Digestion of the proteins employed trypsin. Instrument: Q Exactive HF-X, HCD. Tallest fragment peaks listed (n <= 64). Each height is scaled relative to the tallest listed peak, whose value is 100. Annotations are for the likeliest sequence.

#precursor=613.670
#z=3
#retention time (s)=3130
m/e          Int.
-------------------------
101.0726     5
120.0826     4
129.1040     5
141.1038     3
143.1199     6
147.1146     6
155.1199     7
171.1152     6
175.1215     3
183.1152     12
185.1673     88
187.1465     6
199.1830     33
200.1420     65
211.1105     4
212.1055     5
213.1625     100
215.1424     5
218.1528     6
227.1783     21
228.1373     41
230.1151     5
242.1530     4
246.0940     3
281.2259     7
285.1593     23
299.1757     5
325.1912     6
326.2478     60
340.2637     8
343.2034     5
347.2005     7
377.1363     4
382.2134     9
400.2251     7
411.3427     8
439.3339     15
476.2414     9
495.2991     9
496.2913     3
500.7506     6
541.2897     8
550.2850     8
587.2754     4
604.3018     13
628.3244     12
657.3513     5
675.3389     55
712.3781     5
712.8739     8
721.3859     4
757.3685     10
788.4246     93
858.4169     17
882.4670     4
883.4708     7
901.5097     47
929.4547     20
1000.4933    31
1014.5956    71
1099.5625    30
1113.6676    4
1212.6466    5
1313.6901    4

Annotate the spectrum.
175.1215 = y1 +R, 541.2897 = y5, 628.3244 = y6 +S, 757.3685 = y7 +E, 858.4169 = y8 +T, 929.4547 = y9 +A, 1000.4933 = y10 +A, 500.7506 = y10(2+), 1099.5625 = y11 +V, 550.2850 = y11(2+), 1212.6466 = y12 +I, 1313.6901 = y13 +T, 657.3513 = y13(2+), 721.3859 = y14(2+) +Q, 228.1373 = b2 +NL, 285.1593 = b3 +G, 712.3781 = y14-H2O(2+), 712.8739 = y14-NH3(2+), 211.1105 = b2-NH3, 788.4246 = b16-H2O(2+), 200.1420 = a2, 242.1530 = VAA internal, 299.1757 = GIQ internal, 325.1912 = IQT-H2O internal, 343.2034 = IQT internal, 400.2251 = GIQT internal, 101.0726 = Imm-Q

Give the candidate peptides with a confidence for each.
NLGIQTIVAATESGHTAR
Assignment confidence: 0.99
Not ruled out: n/a
Likely co-fragmented peptide: LVLILAQEEAK (2+, m/z 613.88): 147.1146 = y1, 213.1625 = b2, 218.1528 = y2, 326.2478 = b3, 439.3339 = b4, 476.2414 = y4, 604.3018 = y5, 675.3389 = y6, 901.5097 = y8, 1014.5956 = y9, 1113.6676 = y10